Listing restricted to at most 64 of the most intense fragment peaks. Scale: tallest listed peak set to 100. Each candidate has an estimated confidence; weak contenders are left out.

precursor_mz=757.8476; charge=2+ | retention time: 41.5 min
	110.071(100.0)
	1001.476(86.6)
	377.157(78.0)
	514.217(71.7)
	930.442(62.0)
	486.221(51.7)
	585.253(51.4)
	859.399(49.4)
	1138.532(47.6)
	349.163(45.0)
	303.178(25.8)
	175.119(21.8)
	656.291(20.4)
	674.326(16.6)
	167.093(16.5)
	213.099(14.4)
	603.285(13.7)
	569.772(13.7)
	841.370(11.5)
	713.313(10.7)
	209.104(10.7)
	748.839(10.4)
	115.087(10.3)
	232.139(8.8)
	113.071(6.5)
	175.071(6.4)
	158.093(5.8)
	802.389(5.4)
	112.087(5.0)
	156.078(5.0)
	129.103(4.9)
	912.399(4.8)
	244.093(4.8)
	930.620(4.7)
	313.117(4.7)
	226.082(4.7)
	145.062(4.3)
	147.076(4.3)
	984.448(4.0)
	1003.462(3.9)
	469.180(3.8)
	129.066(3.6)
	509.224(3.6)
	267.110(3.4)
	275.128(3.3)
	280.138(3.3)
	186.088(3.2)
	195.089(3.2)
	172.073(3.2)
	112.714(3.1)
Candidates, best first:
* QGVDNAAGQAGNEAGR (good)
Modified residues: none | Formula: C58H95N23O25 | Monoisotopic mass: 1513.6869 Da | Mass error: -4.2 ppm | Bonds covered: 10 of 15 | Taxon: Homo sapiens
Fragment assignments:
	110.071(100.0) (unknown)
	1001.476(86.6) (y11)
	377.157(78.0) (unknown)
	514.217(71.7) (b5)
	930.442(62.0) (y10)
	486.221(51.7) (unknown)
	585.253(51.4) (b6)
	859.399(49.4) (y9)
	1138.532(47.6) (unknown)
	349.163(45.0) (unknown)
	303.178(25.8) (y3)
	175.119(21.8) (y1)
	656.291(20.4) (b7)
	674.326(16.6) (y7)
	167.093(16.5) (unknown)
	213.099(14.4) (unknown)
	603.285(13.7) (y6)
	569.772(13.7) (unknown)
	841.370(11.5) (b9)
	713.313(10.7) (b8)
	209.104(10.7) (unknown)
	748.839(10.4) (p-H2O^2)
	115.087(10.3) (unknown)
	232.139(8.8) (y2)
	113.071(6.5) (unknown)
	175.071(6.4) (unknown)
	158.093(5.8) (a2)
	802.389(5.4) (y8)
	112.087(5.0) (imm. R-NH3)
	156.078(5.0) (unknown)
	129.103(4.9) (unknown)
	912.399(4.8) (b10)
	244.093(4.8) (NE internal)
	930.620(4.7) (unknown)
	313.117(4.7) (unknown)
	226.082(4.7) (NE-H2O internal)
	145.062(4.3) (unknown)
	147.076(4.3) (unknown)
	984.448(4.0) (y11-NH3)
	1003.462(3.9) (unknown)
	469.180(3.8) (unknown)
	129.066(3.6) (AG internal)
	509.224(3.6) (unknown)
	267.110(3.4) (unknown)
	275.128(3.3) (unknown)
	280.138(3.3) (unknown)
	186.088(3.2) (b2)
	195.089(3.2) (unknown)
	172.073(3.2) (GN internal)
	112.714(3.1) (unknown)

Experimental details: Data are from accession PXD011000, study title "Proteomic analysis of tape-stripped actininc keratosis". Sample organism: Homo sapiens. Sample conditions: material: skin stratum corneum (tape strip); clinical group: normal skin. The protease here was trypsin. MS instrument: Q Exactive | fragmentation: HCD.